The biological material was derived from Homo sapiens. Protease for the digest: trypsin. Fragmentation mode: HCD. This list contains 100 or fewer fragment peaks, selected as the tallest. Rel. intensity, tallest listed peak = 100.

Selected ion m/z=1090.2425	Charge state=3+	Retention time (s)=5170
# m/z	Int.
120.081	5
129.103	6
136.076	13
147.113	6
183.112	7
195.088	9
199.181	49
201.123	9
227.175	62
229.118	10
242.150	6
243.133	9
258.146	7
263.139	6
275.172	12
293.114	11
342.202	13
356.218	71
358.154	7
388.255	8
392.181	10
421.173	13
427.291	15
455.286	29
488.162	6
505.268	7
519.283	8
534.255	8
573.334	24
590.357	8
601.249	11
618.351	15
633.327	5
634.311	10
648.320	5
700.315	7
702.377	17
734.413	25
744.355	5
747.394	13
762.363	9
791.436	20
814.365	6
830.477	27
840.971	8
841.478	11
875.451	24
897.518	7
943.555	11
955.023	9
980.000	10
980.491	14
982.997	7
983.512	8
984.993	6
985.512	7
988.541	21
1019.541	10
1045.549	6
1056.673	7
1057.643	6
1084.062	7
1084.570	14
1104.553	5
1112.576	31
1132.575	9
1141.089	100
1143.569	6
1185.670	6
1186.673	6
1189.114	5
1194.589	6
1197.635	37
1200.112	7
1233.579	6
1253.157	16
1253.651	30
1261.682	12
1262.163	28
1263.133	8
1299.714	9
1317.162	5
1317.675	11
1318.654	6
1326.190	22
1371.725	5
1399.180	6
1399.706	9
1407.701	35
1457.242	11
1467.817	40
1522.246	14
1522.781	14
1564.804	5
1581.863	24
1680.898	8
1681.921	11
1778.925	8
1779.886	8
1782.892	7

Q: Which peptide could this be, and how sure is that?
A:
1. LLEVYEQLGGEEDIVNPANELIKEGQIQK (0.99)

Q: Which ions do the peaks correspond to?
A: 147.113 = y1, 275.172 = y2, 388.255 = y3, 573.334 = y5, 702.377 = y6, 830.477 = y7, 943.555 = y8, 1185.670 = y10, 1299.714 = y11, 1467.817 = y13, 734.413 = y13^2, 1581.863 = y14, 791.436 = y14^2, 840.971 = y15^2, 897.518 = y16^2, 955.023 = y17^2, 1019.541 = y18^2, 1084.062 = y19^2, 1112.576 = y20^2, 1141.089 = y21^2, 1197.635 = y22^2, 1326.190 = y24^2, 1407.701 = y25^2, 1457.242 = y26^2, 227.175 = b2, 356.218 = b3, 455.286 = b4, 618.351 = b5, 747.394 = b6, 875.451 = b7, 988.541 = b8, 1045.549 = b9, 129.103 = y1-H2O, 258.146 = y2-NH3, 1132.575 = y21-NH3^2, 1189.114 = y22-NH3^2, 1253.157 = y23-NH3^2, 1317.162 = y24-H2O^2, 1317.675 = y24-NH3^2, 1399.180 = y25-NH3^2, 199.181 = a2, 427.291 = a4, 590.357 = a5, 1084.570 = precursor-NH3^3, 201.123 = EV-CO internal, 229.118 = EV internal, 242.150 = QL internal, 243.133 = LE internal, 263.139 = VY internal, 293.114 = YE internal, 342.202 = LEV internal, 392.181 = EVY internal, 421.173 = YEQ internal, 505.268 = LEVY internal, 534.255 = YEQL internal, 136.076 = Y immonium, 841.478 = y15^2 isotope, 1186.673 = y10 isotope, 1253.651 = y23-NH3^2 isotope

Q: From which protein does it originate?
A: FYVE, RhoGEF and PH domain-containing protein 3 (FGD3, Q5JSP0), residues 351 to 379.

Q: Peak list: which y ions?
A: y1, y2, y3, y5, y6, y7, y8, y10, y11, y13, y14, y15, y16, y17, y18, y19, y20, y21, y22, y24, y25 and y26.